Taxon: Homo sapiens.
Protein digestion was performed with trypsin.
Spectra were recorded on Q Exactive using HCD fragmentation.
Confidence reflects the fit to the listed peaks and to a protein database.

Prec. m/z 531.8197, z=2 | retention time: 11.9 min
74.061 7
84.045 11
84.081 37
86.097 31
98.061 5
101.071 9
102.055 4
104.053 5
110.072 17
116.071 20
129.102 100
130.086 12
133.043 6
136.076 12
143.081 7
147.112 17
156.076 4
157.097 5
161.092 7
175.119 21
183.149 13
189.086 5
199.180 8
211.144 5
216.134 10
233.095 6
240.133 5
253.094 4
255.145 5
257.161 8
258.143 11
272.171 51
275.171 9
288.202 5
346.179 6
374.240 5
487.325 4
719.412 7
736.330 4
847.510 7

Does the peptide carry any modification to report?
No, none to report.

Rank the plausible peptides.
SKKTMLVQK (prob. 99%)

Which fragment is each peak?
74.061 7 immonium T
84.045 11 immonium Q-NH3
84.081 37 immonium K-NH3
86.097 31 immonium L/I
98.061 5 unassigned
101.071 9 immonium Q
102.055 4 unassigned
104.053 5 immonium M
110.072 17 unassigned
116.071 20 unassigned
129.102 100 y1-H2O
130.086 12 y1-NH3
133.043 6 unassigned
136.076 12 unassigned
143.081 7 unassigned
147.112 17 y1
156.076 4 unassigned
157.097 5 unassigned
161.092 7 unassigned
175.119 21 unassigned
183.149 13 unassigned
189.086 5 unassigned
199.180 8 unassigned
211.144 5 unassigned
216.134 10 b2
233.095 6 unassigned
240.133 5 unassigned
253.094 4 unassigned
255.145 5 unassigned
257.161 8 y2-H2O
258.143 11 y2-NH3
272.171 51 unassigned
275.171 9 y2
288.202 5 unassigned
346.179 6 internal TML
374.240 5 y3
487.325 4 y4
719.412 7 y6
736.330 4 unassigned
847.510 7 y7

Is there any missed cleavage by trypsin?
2 skipped, after K2 and K3.

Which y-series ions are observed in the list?
y1, y2, y3, y4, y6 and y7.

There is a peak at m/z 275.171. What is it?
The ion y2 gives the peak at m/z 275.171; it corresponds to the last 2 residues (QK), charge 1+.